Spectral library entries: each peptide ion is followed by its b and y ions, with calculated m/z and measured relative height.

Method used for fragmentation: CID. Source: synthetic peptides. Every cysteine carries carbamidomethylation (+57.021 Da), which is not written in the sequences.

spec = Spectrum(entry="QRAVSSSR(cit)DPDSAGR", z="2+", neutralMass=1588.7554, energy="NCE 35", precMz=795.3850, productMz=[390.210, 602.289, 717.316, 988.481, 1135.497, 1200.560], int=[25, 100, 15, 54, 1, 10], label=["y4", "y6", "y7", "b9", "y11", "b11"])

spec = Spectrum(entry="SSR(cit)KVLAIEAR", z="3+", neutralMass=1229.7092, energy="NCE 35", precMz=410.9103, productMz=[166.582, 175.071, 244.645, 246.156, 280.164, 332.156, 336.706, 372.224, 375.199, 386.240, 428.766, 450.287, 460.251, 488.283, 493.287, 528.806, 559.320, 572.346, 672.404, 743.441, 856.525], int=[1, 15, 30, 34, 24, 12, 37, 24, 90, 30, 16, 19, 6, 72, 16, 60, 100, 9, 21, 23, 2], label=["b3^2", "b2", "y4^2", "y2", "y5^2", "b3", "y6^2", "b7^2", "y3", "y7^2", "b8^2", "y8^2", "b4", "y4", "b9^2", "b10^2", "y5", "y10^2", "y6", "b7", "b8"])

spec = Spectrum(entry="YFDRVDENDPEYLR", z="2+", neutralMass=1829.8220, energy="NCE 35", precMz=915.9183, productMz=[451.266, 677.362, 703.339, 760.852, 796.362, 906.432, 925.405, 1035.474, 1039.448, 1150.501, 1154.475, 1249.570, 1380.570, 1656.718], int=[5, 96, 7, 1, 17, 4, 2, 11, 1, 1, 100, 2, 4, 1], label=["y3", "y5", "y11^2", "y12^2", "b6", "y7", "b7", "y8", "b8", "y9", "b9", "y10", "b11", "b13"])

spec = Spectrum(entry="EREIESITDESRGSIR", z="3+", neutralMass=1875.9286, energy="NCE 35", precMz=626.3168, productMz=[216.632, 286.151, 288.203, 294.682, 329.164, 338.198, 402.720, 415.194, 429.222, 432.257, 460.233, 479.746, 510.757, 528.278, 537.259, 567.299, 588.358, 601.780, 610.815, 645.296, 657.320, 675.390, 723.347, 731.878, 744.352, 751.858, 795.374, 796.400, 804.432, 851.916, 857.436, 874.450, 919.459, 958.484, 1073.511, 1202.554], int=[4, 6, 4, 4, 4, 82, 100, 6, 4, 22, 10, 8, 12, 12, 6, 8, 18, 10, 90, 4, 28, 28, 10, 22, 18, 4, 12, 58, 8, 48, 10, 8, 2, 4, 48, 18], label=["y4^2", "b2", "y2", "y5^2", "b5^2", "y6^2", "y7^2", "b3", "b7^2", "y4", "y8^2", "b8^2", "y9^2", "b4", "b9^2", "y10^2", "y5", "b10^2", "y11^2", "b11^2", "b5", "y6", "b12^2", "y13^2", "b6", "b13^2", "b14^2", "y14^2", "y7", "b15^2", "b7", "y15^2", "y8", "b8", "b9", "b10"])

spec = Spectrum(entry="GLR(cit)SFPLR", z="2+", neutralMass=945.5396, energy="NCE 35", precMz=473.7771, productMz=[171.113, 175.119, 288.203, 328.198, 385.256, 386.721, 388.724, 415.230, 445.266, 532.324, 562.298, 619.356, 772.435, 776.441], int=[13, 2, 1, 25, 35, 2, 58, 9, 1, 20, 6, 100, 2, 7], label=["b2", "y1", "y2", "b3", "y3", "b7^2", "y6^2", "b4", "y7^2", "y4", "b5", "y5", "b7", "y6"])